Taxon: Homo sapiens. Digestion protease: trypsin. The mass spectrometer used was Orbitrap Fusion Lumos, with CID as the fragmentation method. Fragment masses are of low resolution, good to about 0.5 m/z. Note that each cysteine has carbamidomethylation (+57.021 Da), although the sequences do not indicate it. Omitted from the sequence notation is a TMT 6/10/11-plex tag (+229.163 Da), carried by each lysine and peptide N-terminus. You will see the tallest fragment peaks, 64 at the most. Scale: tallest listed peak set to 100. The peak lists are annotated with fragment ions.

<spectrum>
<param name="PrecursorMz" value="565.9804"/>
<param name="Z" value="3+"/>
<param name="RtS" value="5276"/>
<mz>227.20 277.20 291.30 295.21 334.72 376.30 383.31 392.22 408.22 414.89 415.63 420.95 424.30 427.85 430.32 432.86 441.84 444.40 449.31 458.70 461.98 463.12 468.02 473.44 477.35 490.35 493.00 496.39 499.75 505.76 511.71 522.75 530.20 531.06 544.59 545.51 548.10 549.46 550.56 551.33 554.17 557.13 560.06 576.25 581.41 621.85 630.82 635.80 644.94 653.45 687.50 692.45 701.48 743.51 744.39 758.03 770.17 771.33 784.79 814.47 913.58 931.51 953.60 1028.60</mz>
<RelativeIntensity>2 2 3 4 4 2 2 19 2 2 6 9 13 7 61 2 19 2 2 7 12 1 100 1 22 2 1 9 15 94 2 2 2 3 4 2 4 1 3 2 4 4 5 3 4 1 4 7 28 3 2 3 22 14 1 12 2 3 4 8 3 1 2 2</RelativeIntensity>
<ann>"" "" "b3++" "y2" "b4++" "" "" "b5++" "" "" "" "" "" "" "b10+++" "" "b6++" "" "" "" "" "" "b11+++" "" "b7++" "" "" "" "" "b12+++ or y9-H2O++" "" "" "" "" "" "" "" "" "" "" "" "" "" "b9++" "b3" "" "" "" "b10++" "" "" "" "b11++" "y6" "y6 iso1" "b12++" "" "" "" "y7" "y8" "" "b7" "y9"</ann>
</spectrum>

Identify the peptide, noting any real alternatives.
ITHSDVAPTHILY, probability 0.99

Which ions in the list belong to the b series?
b3, b4, b5, b6, b7, b9, b10, b11 and b12.

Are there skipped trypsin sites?
No missed cleavages.

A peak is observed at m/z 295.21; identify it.
Ion y2 is the peak at m/z 295.21: the last 2 residues (LY), charge 1+.

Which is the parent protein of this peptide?
Polynucleotide 5'-hydroxyl-kinase NOL9 (NOL9, Q5SY16), residues 559 to 571.